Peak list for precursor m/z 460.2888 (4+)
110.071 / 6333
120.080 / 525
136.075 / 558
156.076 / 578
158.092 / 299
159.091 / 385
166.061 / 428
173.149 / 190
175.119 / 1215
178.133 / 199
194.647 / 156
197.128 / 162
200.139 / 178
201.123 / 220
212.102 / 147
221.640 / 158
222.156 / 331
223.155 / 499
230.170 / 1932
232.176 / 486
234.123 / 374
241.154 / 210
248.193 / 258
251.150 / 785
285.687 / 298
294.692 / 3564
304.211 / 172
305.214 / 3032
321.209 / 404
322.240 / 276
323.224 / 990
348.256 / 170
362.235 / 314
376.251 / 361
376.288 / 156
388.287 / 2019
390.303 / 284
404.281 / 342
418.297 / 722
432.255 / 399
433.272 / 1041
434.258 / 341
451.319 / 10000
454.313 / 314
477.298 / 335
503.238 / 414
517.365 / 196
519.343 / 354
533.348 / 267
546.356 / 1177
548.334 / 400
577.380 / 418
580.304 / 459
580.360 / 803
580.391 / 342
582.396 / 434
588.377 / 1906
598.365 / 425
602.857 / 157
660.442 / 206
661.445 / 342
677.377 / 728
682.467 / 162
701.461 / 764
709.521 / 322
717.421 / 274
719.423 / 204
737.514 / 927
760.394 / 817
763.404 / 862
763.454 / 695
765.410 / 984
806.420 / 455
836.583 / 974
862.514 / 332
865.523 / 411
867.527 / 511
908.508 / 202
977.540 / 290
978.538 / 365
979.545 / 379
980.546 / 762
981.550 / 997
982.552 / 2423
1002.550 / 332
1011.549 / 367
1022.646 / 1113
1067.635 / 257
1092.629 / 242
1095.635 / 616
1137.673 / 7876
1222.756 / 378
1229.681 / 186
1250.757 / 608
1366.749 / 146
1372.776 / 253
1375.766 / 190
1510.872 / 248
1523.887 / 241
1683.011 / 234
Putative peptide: (tmtpro)-K(tmtpro)VADDLHK(tmtpro)
Probability: 99%
Other candidates: none
Chemical formula: C64[13C]21H143N15[15N]6O22
Theoretical neutral mass: 1837.1243 Da
Bond coverage: 7 of 7
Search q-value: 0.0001
Identified fragments: 451.319 is y1 +K(tmtpro), 588.377 is y2 +H, 294.692 is y2(2+), 701.461 is y3 +L, 1002.550 is y6 +ADD, 737.514 is b1 +(tmtpro)-K(tmtpro), 836.583 is b2 +V, 454.313 is b3(2+) +A, 1022.646 is b4 +D, 1137.673 is b5 +D, 1250.757 is b6 +L, 709.521 is a1, 1222.756 is a6, 223.155 is internal-LH-CO, 251.150 is internal-LH, 110.071 is H immonium, 305.214 is tag ion

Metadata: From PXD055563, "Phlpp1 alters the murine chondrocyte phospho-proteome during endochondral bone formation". The sample is from Mus musculus. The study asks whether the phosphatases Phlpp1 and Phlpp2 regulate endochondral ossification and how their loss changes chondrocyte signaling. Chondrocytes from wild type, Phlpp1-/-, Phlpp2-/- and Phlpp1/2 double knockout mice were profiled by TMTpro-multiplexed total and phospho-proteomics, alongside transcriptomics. The sample: material: chondrocytes; extract: total protein (unenriched); fraction: 10. Protein cleavage by trypsin. The instrument was Orbitrap Fusion Lumos.